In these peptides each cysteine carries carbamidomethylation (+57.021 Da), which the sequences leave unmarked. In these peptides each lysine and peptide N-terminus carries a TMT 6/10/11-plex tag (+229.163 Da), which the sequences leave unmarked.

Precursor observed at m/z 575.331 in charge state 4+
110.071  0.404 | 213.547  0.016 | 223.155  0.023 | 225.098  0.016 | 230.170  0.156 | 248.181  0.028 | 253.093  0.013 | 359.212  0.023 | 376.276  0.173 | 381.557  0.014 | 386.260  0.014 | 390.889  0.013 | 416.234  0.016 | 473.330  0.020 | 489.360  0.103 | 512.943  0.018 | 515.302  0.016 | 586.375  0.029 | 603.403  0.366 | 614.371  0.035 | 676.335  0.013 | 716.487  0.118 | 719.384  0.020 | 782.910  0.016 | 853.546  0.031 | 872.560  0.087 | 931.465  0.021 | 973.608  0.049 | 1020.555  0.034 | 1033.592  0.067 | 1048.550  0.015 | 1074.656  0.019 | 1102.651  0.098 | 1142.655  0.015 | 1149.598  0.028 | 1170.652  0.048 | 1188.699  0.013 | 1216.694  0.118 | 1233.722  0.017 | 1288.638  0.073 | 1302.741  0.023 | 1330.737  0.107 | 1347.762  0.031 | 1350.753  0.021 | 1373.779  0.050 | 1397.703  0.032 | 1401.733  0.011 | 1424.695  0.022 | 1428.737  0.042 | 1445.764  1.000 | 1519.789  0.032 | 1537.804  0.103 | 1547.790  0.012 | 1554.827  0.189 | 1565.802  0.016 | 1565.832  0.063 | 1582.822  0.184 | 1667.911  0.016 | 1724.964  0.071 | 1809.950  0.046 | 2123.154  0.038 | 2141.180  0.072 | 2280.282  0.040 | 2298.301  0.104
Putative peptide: EGVKTENNDHINLK
Estimated probability: 99%
Share of listed intensity explained: 76%; Protein's organism: Homo sapiens; Measured neutral mass: 2297.295 Da
Fragment matches: 110.071 -> imm(H), 225.098 -> internal-DH-CO, 230.170 -> cleaved tag, 253.093 -> internal-DH, 359.212 -> b(1), 376.276 -> y(1), 416.234 -> b(2), 489.360 -> y(2), 515.302 -> b(3), 586.375 -> y(3)-NH3, 603.403 -> y(3), 716.487 -> y(4), 782.910 -> b(10)-H2O++, 853.546 -> y(5), 872.560 -> b(4), 973.608 -> b(5), 1074.656 -> a(6), 1102.651 -> b(6), 1188.699 -> a(7), 1216.694 -> b(7), 1302.741 -> a(8), 1330.737 -> b(8), 1428.737 -> b(9)-NH3, 1445.764 -> b(9), 1554.827 -> a(10), 1565.802 -> b(10)-NH3, 1582.822 -> b(10), 1809.950 -> b(12), 2298.301 -> precursor

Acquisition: Sample from Homo sapiens. Conditions of this sample: material: esophageal biopsy; multiplexed: Barrett's esophagus, paired adjacent normal and non-Barrett's control biopsies. Digested with trypsin. Tandem mass spectra were obtained on Q Exactive HF-X. Processing: isotope clusters collapsed and converted to charge 1; other peaks left as measured.